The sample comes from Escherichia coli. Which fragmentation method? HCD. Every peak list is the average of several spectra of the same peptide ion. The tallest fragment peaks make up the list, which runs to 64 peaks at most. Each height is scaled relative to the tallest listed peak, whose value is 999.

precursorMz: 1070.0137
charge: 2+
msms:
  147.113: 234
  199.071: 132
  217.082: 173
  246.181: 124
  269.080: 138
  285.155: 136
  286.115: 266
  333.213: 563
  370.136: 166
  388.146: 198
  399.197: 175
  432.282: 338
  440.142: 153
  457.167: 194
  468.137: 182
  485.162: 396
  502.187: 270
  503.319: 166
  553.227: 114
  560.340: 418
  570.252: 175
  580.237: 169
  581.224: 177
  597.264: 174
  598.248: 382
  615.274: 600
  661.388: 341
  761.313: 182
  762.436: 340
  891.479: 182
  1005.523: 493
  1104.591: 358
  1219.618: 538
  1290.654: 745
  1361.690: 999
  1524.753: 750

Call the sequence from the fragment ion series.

Taking the precursor at m/z 1070.0137 with its charge of 2+, we get a neutral mass of 2138.013 Da.

y ladder, starting at 19.018 for water plus a proton, read from the C-terminus:
y1 147.113: +128.095 = K
y2 246.181: +99.068 = V
y3 333.213: +87.032 = S
y4 432.282: +99.069 = V
y5 503.319: +71.037 = A
y6 560.340: +57.021 = G
y7 661.388: +101.048 = T
y8 762.436: +101.048 = T
y9 891.479: +129.043 = E
y10 1005.523: +114.044 = N
y11 1104.591: +99.068 = V
y12 1219.618: +115.027 = D
y13 1290.654: +71.036 = A
y14 1361.690: +71.036 = A
y15 1524.753: +163.063 = Y
MH+ minus the last y ion: 614.27 = a gap of unknown composition

b ladder, starting at 1.007 for a proton, read from the N-terminus:
b2 217.082: +216.075 = possibly C + L/I, or D + T, or E + S
b4 388.146: +171.064 = possibly G + N
b5 502.187: +114.041 = N
b6 615.274: +113.087 = L/I

So far the sequence reads {216.075}{171.064}NLYAADVNETTGAVSVK, with masses in place of the unread parts. L stands for leucine or isoleucine, which have the same mass.

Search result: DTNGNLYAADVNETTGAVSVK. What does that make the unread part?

- DT: calculated 216.075, observed 216.075
- NG: calculated 171.064, observed 171.064
Its calculated mass is 2138.013 Da, and the precursor gives 2138.013.

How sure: 0.99
Assigned peaks:
- y1, 147.113
- b2-H2O, 199.071
- b2, 217.082
- y2, 246.181
- int(GNL), 285.155
- int(NGN), 286.115
- y3, 333.213
- b4-H2O, 370.136
- b4, 388.146
- int(NGNL), 399.197
- y4, 432.282
- b5-NH3, 485.162
- b5, 502.187
- y5, 503.319
- y6, 560.340
- b6-H2O, 597.264
- b6-NH3, 598.248
- b6, 615.274
- y7, 661.388
- b7-NH3, 761.313
- y8, 762.436
- y9, 891.479
- y10, 1005.523
- y11, 1104.591
- y12, 1219.618
- y13, 1290.654
- y14, 1361.690
- y15, 1524.753